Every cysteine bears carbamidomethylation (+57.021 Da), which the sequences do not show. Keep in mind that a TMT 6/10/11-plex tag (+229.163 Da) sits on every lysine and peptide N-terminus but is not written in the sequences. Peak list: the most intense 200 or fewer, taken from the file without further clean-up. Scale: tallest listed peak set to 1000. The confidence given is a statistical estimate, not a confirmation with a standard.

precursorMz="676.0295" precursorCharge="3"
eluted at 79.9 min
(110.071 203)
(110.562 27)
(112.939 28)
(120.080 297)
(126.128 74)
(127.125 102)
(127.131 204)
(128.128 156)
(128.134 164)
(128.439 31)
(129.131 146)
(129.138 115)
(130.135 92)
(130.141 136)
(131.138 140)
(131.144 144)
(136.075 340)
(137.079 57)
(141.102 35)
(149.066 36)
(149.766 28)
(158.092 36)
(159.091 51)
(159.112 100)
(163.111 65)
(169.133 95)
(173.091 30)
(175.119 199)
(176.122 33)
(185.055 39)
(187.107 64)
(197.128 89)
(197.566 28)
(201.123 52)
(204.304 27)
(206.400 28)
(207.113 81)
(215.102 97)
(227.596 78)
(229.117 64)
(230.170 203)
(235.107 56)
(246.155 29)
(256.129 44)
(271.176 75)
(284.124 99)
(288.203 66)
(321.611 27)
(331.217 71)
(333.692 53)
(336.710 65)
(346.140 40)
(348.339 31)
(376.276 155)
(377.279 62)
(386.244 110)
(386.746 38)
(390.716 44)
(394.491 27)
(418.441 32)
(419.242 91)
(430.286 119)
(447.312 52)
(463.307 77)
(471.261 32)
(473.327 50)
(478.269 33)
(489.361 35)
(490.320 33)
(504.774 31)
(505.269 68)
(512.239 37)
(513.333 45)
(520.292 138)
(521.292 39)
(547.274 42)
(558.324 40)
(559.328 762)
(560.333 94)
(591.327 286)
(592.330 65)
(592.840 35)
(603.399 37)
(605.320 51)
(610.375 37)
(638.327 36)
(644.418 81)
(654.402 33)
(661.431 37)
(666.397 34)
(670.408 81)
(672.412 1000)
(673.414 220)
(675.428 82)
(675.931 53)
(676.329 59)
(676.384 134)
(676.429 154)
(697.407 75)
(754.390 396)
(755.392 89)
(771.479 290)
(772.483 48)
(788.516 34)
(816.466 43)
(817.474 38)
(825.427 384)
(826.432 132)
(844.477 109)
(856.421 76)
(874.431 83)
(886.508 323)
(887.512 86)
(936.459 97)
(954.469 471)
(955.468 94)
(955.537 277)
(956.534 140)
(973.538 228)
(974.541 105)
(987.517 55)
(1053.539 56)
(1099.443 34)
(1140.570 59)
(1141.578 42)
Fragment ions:
mz,ion
126.128,reporter
127.125,reporter
127.131,reporter
128.128,reporter
128.134,reporter
129.131,reporter
129.138,reporter
130.135,reporter
130.141,reporter
131.138,reporter
131.144,reporter
136.075,Imm-Y
137.079,Imm-Y+i
158.092,y1-NH3
159.112,internal SV-CO
173.091,internal AT
175.119,y1
176.122,y1+i
187.107,internal SV
201.123,internal VE-CO
207.113,internal AY-CO
215.102,internal VD
229.117,internal VE
230.170,tag ion
235.107,internal AY
271.176,y2-NH3
288.203,y2
331.217,b1
419.242,y3
430.286,b2
520.292,y4
521.292,y4+i
559.328,b3
560.333,b3+i
591.327,y5
592.330,y5+i
644.418,a4
654.402,b4-H2O
672.412,b4
673.414,b4+i
754.390,y6
755.392,y6+i
771.479,b5
772.483,b5+i
825.427,y7
826.432,y7+i
886.508,b6
887.512,b6+i
936.459,y8-H2O
954.469,y8
955.468,y8+i
973.538,b7
974.541,b7+i
1053.539,y9
1140.570,y10
1141.578,y10+i
Leading candidate: TVEIVDSVEAYATMLR
Probability: 99%
Mods: only the fixed ones
Elemental formula: C86[13C]4H149N20[15N]O29S
Monoisotopic mass: 2025.0655 Da
Protein: Phosphoglucomutase-1 (Pgm1, Q9D0F9)
Position in protein: 185-200
Neutral mass: 2025.067 Da
Specificity: one end was not made by the enzyme

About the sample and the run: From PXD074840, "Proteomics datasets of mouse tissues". Taxon: Mus musculus. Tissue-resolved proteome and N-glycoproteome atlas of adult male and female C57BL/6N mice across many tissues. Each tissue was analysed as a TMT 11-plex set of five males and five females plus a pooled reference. Conditions of this sample: strain: C57BL/6N; sex: male and female mixed in TMT set. The proteins underwent trypsin digestion. Spectra were recorded on Orbitrap Exploris 240 using HCD fragmentation.